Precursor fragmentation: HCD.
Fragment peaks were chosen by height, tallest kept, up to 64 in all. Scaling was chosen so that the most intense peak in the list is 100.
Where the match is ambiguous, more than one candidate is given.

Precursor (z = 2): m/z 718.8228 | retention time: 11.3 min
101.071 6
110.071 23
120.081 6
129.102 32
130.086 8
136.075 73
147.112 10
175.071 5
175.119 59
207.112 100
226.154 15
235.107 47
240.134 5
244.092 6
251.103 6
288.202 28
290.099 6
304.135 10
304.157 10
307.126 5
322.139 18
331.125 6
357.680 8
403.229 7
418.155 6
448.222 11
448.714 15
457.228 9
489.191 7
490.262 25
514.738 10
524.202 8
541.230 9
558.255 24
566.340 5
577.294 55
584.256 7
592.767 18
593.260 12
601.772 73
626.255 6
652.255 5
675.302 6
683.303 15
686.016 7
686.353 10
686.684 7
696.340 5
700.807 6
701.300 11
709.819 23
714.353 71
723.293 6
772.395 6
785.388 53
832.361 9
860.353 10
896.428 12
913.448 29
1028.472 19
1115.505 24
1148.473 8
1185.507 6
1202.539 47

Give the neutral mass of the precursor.
1435.631 Da, i.e. (m/z − 1.00728) × 2.

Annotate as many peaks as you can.
175.119 -> y(1) +R | 403.229 -> y(3) +VE | 490.262 -> y(4) +S | 577.294 -> y(5) +S | 714.353 -> y(6) +H | 357.680 -> y(6)^2 | 785.388 -> y(7) +A | 913.448 -> y(8) +Q | 457.228 -> y(8)^2 | 1028.472 -> y(9) +D | 514.738 -> y(9)^2 | 1115.505 -> y(10) +S | 558.255 -> y(10)^2 | 1202.539 -> y(11) +S | 601.772 -> y(11)^2 | 683.303 -> y(12)^2 +Y | 235.107 -> b(2) +AY | 322.139 -> b(3) +S | 524.202 -> b(5) +SD | 652.255 -> b(6) +Q | 723.293 -> b(7) +A | 860.353 -> b(8) +H | 696.340 -> y(6)-H2O | 896.428 -> y(8)-NH3 | 448.222 -> y(8)-H2O^2 | 448.714 -> y(8)-NH3^2 | 1185.507 -> y(11)-NH3 | 592.767 -> y(11)-H2O^2 | 593.260 -> y(11)-NH3^2 | 207.112 -> a(2) | 832.361 -> a(8) | 709.819 -> prec-H2O^2 | 175.071 -> SS internal | 244.092 -> DQ internal | 251.103 -> YS internal | 290.099 -> SSD internal | 331.125 -> SDQ internal | 418.155 -> SSDQ internal | 101.071 -> imm(Q) | 110.071 -> imm(H) | 136.075 -> imm(Y)

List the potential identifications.
1. AYSSDQAHSSVER, 99%